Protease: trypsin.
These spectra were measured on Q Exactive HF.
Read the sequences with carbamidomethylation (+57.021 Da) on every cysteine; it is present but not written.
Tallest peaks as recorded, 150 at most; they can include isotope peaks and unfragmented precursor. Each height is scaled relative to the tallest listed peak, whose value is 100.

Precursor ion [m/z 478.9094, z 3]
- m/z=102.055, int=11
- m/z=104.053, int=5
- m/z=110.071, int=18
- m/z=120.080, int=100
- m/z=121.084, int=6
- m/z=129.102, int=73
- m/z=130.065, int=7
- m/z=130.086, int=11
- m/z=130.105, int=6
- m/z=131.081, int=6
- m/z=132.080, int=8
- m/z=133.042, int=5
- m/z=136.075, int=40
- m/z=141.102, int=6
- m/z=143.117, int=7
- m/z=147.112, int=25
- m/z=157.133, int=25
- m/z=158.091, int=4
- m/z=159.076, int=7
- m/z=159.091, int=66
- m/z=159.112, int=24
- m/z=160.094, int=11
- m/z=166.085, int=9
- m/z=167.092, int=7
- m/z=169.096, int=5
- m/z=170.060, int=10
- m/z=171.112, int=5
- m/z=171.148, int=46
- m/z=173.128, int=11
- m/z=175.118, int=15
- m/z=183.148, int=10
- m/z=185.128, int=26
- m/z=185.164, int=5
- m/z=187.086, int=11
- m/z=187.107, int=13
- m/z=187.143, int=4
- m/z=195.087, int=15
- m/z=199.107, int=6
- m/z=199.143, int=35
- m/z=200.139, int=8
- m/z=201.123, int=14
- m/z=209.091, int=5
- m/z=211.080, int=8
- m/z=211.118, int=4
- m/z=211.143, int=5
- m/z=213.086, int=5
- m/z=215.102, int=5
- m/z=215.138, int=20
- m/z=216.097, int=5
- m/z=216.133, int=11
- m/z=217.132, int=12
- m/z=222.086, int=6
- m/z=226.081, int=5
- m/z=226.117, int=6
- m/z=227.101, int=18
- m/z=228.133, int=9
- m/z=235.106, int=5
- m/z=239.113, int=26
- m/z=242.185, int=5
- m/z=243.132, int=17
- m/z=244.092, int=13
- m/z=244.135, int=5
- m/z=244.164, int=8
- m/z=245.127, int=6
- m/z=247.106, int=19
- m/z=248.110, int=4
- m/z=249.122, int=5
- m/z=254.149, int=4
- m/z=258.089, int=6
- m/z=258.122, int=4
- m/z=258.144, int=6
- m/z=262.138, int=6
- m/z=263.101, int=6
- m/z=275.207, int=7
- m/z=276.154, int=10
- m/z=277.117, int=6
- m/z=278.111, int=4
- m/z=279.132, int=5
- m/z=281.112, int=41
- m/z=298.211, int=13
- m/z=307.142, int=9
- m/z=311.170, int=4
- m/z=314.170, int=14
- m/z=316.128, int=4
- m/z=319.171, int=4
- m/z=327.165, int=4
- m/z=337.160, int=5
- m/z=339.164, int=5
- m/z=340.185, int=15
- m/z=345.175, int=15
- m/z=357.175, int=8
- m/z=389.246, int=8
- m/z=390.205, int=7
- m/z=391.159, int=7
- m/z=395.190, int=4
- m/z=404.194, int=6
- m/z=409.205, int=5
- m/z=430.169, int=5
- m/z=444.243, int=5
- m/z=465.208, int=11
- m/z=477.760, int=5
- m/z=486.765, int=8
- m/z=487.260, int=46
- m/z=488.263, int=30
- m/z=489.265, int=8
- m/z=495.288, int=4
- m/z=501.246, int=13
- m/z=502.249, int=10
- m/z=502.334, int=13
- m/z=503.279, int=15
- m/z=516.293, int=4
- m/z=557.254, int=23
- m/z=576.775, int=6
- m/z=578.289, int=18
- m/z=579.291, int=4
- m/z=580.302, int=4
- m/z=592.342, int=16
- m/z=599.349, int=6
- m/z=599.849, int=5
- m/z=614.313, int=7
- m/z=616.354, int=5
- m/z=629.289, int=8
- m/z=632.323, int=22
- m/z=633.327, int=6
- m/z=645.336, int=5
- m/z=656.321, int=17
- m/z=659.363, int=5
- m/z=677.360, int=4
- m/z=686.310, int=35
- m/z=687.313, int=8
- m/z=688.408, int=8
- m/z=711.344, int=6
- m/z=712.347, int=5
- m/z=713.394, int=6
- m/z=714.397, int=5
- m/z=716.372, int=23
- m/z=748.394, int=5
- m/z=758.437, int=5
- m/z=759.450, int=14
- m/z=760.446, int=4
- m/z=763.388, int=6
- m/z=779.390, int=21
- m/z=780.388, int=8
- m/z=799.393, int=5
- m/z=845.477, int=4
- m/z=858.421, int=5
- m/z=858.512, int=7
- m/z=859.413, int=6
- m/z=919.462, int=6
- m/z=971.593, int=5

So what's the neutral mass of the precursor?
1433.706 Da [(m/z − 1.00728) × 3].

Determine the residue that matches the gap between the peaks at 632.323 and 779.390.
The distance between the peaks is 147.067, which fits the residue mass of phenylalanine (F), 147.068.

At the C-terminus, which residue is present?
It is lysine (K).

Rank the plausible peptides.
SKEPDVFENIEK
Estimated confidence: 0.99
Alternative assignments: none close

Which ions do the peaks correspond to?
147.11: y1+; 276.15: y2+; 503.28: y4+; 632.32: y5+; 779.39: y6+; 216.13: b2+; 345.18: b3+; 557.25: b5+; 279.13: b5++; 656.32: b6+; 129.10: y1-H2O+; 130.09: y1-NH3+; 258.14: y2-H2O+; 614.31: y5-H2O+; 199.11: b2-NH3+; 327.17: b3-H2O+; 339.16: internal-ENI-H2O; 357.18: internal-ENI; 391.16: internal-FEN; 102.06: imm. E; 120.08: imm. F; 121.08: imm. F M+1; 130.11: y1-H2O+ M+1; 633.33: y5+ M+1; 780.39: y6+ M+1

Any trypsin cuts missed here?
The count is 1, after K2.

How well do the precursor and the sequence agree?
m/z (calc) = 478.9086; error = +1.8 ppm.